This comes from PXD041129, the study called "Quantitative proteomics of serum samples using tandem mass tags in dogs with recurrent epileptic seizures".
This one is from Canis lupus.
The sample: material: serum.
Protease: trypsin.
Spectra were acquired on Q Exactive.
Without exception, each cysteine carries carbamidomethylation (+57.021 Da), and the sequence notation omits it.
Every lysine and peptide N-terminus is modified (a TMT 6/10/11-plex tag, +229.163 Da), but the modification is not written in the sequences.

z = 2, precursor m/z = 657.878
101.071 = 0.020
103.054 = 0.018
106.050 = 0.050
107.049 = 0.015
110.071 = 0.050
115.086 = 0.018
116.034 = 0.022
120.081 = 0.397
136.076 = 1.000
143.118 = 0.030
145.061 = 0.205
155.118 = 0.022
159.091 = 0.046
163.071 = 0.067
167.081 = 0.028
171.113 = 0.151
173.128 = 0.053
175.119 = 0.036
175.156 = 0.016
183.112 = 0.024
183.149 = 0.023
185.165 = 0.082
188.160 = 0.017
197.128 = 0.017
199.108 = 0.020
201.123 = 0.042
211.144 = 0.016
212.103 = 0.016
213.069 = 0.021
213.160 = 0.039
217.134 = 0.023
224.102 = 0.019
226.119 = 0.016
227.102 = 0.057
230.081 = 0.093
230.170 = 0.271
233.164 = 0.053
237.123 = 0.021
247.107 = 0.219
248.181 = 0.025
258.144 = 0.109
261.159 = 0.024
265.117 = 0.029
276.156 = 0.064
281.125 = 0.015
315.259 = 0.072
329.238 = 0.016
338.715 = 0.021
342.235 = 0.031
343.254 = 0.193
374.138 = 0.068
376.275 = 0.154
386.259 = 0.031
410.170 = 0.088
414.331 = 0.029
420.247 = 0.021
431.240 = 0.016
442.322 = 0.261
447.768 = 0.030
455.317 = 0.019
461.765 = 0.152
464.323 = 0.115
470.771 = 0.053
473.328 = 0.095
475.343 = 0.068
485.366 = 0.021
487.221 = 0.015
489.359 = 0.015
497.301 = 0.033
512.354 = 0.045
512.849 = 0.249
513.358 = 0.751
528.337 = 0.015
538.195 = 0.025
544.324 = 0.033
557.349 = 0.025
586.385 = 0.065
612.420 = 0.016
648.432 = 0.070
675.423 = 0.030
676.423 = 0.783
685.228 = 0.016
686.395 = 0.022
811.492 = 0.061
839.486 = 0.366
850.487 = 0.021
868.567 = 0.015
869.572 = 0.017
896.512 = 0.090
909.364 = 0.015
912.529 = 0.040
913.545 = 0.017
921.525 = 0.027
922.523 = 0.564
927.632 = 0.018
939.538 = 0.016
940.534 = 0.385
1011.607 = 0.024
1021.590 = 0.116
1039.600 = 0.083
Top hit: LVAYYTVIGS
Match probability: 99%
Modified residues: only the fixed ones | Theoretical neutral mass: 1313.7434 Da | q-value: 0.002 | Protein match: Complement C3 (C3, A0A8C0NYP3) | Location: 579-588 | Species: Canis lupus | Specificity: one end was not made by the enzyme | Order not fixed by the main ion series: none
Labelled peaks: 106.050 y1; 163.071 y2; 276.156 y3; 343.254 b1; 442.322 b2; 513.358 b3; 676.423 b4; 839.486 b5; 940.534 b6; 1039.600 b7; 145.061 y2-H2O; 258.144 y3-H2O; 922.523 b6-H2O; 1021.590 b7-H2O; 315.259 a1; 414.331 a2; 485.366 a3; 648.432 a4; 811.492 a5; 1011.607 a7; 143.118 internal VA-CO; 171.113 internal VA; 173.128 internal TV-CO; 183.112 internal TV-H2O; 185.165 internal VI-CO; 201.123 internal TV; 213.160 internal VI; 237.123 internal YT-CO; 247.107 internal YT-H2O; 265.117 internal YT; 136.076 immonium Y; 230.170 intact tag